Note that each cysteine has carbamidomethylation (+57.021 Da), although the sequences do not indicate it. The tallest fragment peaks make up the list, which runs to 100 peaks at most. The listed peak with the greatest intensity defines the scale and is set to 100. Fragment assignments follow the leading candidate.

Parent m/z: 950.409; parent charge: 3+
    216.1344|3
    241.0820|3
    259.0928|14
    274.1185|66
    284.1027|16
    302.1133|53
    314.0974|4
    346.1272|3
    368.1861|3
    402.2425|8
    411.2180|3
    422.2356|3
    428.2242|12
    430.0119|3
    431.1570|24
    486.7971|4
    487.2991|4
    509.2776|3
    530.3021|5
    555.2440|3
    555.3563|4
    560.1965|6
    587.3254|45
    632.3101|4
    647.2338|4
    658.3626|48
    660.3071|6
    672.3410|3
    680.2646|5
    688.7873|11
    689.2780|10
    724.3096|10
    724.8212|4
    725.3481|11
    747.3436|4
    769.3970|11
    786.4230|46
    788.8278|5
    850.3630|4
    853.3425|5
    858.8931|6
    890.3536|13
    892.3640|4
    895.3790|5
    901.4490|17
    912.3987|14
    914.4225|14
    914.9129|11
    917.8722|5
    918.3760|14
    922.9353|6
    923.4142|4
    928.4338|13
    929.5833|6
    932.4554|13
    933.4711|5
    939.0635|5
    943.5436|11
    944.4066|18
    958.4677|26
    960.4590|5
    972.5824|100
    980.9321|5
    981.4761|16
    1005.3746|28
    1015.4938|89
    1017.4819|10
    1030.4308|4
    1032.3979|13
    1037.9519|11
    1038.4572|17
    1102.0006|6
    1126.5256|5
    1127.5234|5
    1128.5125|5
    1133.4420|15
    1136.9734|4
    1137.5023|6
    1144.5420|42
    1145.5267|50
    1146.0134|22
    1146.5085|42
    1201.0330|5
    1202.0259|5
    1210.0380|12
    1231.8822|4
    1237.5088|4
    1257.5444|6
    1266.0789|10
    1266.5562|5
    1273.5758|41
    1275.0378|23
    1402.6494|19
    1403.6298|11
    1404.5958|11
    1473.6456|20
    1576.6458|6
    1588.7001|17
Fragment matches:
y3	402.2425
y4	530.3021
y5	587.3254
y6	658.3626
y7	786.4230
y8	901.4490
y9	958.4677
y10	1015.4938
y11	1144.5420
y12	1273.5758
y14	1473.6456
y15	1588.7001
y16++	858.8931
y17++	922.9353
y19++	1037.9519
y20++	1102.0006
y21++	1145.5267
y22++	1210.0380
b2	302.1133
b3	431.1570
b4	560.1965
b5	647.2338
b7	890.3536
b8	1005.3746
b9	1133.4420
b11++	688.7873
b12++	724.3096
b13	1576.6458
b13++	788.8278
b14++	853.3425
b15++	917.8722
b18++	1032.3979
y7-NH3	769.3970
y11-H2O	1126.5256
y11-NH3	1127.5234
y17-NH3++	914.4225
y22-H2O++	1201.0330
b2-H2O	284.1027
b11-NH3++	680.2646
a2	274.1185
prec-H2O+++	944.4066
int SK	216.1344
int EE-H2O	241.0820
int EE	259.0928
int EES	346.1272
y19++ 13C	1038.4572
Candidate sequences:
1. DWEESKDDQKDAEEEGGDQAGQNIR (confidence 0.99)
Calculated mass: 2848.2020 Da
Cleavages seen: 21 of 24
Source protein: Pre-mRNA-splicing factor ATP-dependent RNA helicase PRP16 (DHX38, Q92620)
Protein's organism: Homo sapiens
Precursor neutral mass: 2848.205 Da
Stretches of unproven order: D1-W2, N23-R25

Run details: Species of origin: Homo sapiens. Recorded for this sample: run type: fraction series; strain: Hep3B; material: cells; health: hepatocellular carcinoma; method: Q Exactive, data-dependent LC-MS/MS; fraction: fraction 5. Ion dissociation was performed by HCD.